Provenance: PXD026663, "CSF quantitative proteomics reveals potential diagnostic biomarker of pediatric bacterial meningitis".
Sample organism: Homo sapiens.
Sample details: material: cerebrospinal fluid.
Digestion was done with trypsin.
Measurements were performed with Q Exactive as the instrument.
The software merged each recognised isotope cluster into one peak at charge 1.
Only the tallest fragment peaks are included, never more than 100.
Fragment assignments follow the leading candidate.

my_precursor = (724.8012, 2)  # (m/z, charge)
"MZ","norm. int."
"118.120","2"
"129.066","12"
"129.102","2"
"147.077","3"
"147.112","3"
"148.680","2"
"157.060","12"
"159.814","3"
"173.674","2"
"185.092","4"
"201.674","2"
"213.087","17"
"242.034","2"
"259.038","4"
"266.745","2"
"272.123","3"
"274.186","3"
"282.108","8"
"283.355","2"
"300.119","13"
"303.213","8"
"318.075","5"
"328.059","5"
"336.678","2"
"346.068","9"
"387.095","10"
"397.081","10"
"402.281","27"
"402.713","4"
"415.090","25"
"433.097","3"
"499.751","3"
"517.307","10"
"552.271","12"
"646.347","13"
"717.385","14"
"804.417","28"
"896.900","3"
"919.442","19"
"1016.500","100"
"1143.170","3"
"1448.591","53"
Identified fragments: y9 at 1016.500, prec at 1448.591, y7 at 804.417, y3 at 402.281, b4-H2O at 415.090, y8 at 919.442, int. PD at 213.087, y6 at 717.385, y5 at 646.347, int. SPD at 300.119, y10++ at 552.271, y4 at 517.307, b3 at 346.068, int. SPD-H2O at 282.108, y2 at 303.213, b3-H2O at 328.059, a3 at 318.075, b2 at 259.038, y7++ at 402.713, int. SP at 185.092, y1 at 147.112, b4 at 433.097, y9-H2O++ at 499.751, int. SSP at 272.123, y1-H2O at 129.102
Match: C(+39.99)DSSPDSAEDVRK
Certainty: 75%
Other contenders: -